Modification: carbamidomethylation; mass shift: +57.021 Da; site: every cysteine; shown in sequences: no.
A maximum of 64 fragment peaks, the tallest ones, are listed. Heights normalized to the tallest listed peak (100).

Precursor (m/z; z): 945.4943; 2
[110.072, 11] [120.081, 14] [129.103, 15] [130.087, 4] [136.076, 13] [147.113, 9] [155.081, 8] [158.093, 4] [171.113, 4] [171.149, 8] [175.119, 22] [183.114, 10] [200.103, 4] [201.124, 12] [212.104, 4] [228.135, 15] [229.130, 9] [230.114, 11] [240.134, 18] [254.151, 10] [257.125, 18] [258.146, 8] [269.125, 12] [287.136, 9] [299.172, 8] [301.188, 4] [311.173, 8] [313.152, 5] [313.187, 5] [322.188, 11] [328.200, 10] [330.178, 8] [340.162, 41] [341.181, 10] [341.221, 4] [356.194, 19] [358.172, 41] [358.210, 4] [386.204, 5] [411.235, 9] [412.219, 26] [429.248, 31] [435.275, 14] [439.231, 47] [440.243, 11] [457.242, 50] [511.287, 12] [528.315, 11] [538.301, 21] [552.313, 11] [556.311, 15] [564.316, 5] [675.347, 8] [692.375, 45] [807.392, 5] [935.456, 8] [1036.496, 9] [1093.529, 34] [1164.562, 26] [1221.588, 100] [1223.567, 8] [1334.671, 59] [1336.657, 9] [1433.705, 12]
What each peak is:
ion	m/z
imm(F)	120.081
y1-NH3	158.093
AV internal	171.113
y1	175.119
b2-H2O	183.114
AGA internal	200.103
b2	201.124
TQ-H2O internal	212.104
GAV internal	228.135
TQ internal	230.114
b3-H2O	240.134
GAGA internal	257.125
b3	258.146
GTQ-H2O internal	269.125
GTQ internal	287.136
AGAV internal	299.172
b4-H2O	311.173
y2	322.188
GAVI internal	341.221
AGTQ internal	358.172
a5	358.210
b5	386.204
a6	429.248
y3	435.275
b6-H2O	439.231
b6	457.242
a7	528.315
b7-H2O	538.301
b7	556.311
y4	564.316
y5-NH3	675.347
y5	692.375
y6	807.392
y7	935.456
y8	1036.496
y9	1093.529
y10	1164.562
y11	1221.588
y12	1334.671
ID: VTGAGAVIGAGTQDQELFR
P(correct): 99%
Runners-up: n/a
Precursor error: +5.2 ppm; Share of listed intensity explained: 72%; Cleavages seen: 16 of 18; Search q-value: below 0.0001; Taxon: Neurospora crassa; Precursor neutral mass: 1888.974 Da; Residues whose order the peaks leave open: V1-T2, A4-G5

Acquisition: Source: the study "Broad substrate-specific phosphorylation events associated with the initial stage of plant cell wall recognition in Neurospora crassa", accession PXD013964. Source species: Neurospora crassa. Sample details: strain: FGSC 2489; genotype: wild type; medium: Vogel's salts, pre-grown on 2% sucrose; treatment: cellobiose; dose: 0.5%; time: 2 minute. The proteins had been digested by trypsin. For these measurements the instrument was Q Exactive.